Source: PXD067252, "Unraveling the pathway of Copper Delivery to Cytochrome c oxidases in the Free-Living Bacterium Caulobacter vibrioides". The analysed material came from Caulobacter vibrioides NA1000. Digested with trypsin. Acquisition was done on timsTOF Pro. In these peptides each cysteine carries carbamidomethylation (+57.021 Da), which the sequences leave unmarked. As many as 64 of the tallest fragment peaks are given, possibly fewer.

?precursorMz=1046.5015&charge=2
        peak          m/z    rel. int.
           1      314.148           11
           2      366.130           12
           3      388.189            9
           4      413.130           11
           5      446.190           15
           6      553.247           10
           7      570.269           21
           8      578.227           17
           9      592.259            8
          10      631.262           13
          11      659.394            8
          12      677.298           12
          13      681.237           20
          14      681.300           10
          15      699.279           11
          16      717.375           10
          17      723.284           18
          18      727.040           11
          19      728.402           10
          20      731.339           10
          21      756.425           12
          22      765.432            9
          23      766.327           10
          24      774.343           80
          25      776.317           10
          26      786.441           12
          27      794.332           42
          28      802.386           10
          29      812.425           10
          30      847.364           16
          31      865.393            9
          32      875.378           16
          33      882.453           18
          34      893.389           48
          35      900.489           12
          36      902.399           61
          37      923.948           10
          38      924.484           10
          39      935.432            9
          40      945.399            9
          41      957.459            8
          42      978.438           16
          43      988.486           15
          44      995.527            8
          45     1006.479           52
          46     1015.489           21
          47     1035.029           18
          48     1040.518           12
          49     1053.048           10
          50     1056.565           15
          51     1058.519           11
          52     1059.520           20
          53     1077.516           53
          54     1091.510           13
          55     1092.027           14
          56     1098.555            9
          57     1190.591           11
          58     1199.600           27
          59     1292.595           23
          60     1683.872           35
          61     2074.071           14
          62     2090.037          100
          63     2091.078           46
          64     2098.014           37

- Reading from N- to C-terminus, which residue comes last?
  D (aspartate).

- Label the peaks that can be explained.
  578.227 (y5); 677.298 (y6); 774.343 (y7); 902.399 (y8); 1015.489 (y9); 1199.600 (y11); 681.237 (b6); 794.332 (b7); 893.389 (b8); 1006.479 (b9); 1077.516 (b10); 1190.591 (b11); 776.317 (b7-H2O); 875.378 (b8-H2O); 1059.520 (b10-H2O); 766.327 (a7); 865.393 (a8); 314.148 (NQA internal); 366.130 (YSD internal); 570.269 (PVMNQ internal)

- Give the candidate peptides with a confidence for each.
  ADEYSDLVIALQPVMNQAD (99%)

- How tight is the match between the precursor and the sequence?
  The calculated m/z is 1046.4988, so the error is +2.6 ppm.

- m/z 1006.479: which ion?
  Ion: b9. m/z: 1006.479. Corresponds to the first 9 residues (ADEYSDLVI), charge 1+.

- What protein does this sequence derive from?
  Uncharacterized protein (CCNA_01505, A0A0H3C6S9), residues 82 to 100.

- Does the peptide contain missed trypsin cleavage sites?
  Zero.